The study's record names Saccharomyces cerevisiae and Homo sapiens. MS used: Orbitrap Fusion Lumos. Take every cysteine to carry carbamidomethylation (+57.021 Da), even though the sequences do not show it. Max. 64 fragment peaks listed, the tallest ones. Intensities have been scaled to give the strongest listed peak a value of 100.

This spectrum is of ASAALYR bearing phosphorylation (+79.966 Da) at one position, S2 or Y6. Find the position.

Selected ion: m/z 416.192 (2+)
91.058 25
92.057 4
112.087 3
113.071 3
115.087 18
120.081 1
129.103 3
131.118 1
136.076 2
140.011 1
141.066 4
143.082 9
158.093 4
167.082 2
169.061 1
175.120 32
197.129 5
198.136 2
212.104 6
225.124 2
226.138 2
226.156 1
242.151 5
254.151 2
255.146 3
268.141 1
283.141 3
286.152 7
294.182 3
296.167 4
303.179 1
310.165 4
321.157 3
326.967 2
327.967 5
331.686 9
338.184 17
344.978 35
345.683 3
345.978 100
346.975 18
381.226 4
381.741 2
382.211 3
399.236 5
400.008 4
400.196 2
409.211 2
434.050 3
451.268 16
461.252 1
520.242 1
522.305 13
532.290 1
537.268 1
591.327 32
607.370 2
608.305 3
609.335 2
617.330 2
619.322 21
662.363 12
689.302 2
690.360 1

Localized to S2: AS[Phospho]AALYR. The ions y2 at 338.184, y3 at 451.268 and y4 at 522.305 fit S2 and not Y6.

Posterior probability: 0.85
Other candidates: AAS[Phospho]ALYR (0.15)
What each peak is for the first candidate:
mz,ion
112.09,immonium R-NH3
136.08,immonium Y
141.07,b2-H3PO4
158.09,y1-NH3
175.12,y1
212.10,b3-H3PO4
283.14,b4-H3PO4
321.16,y2-NH3
331.69,y6-H3PO4^2
338.18,y2
451.27,y3
522.31,y4
662.36,y6-H3PO4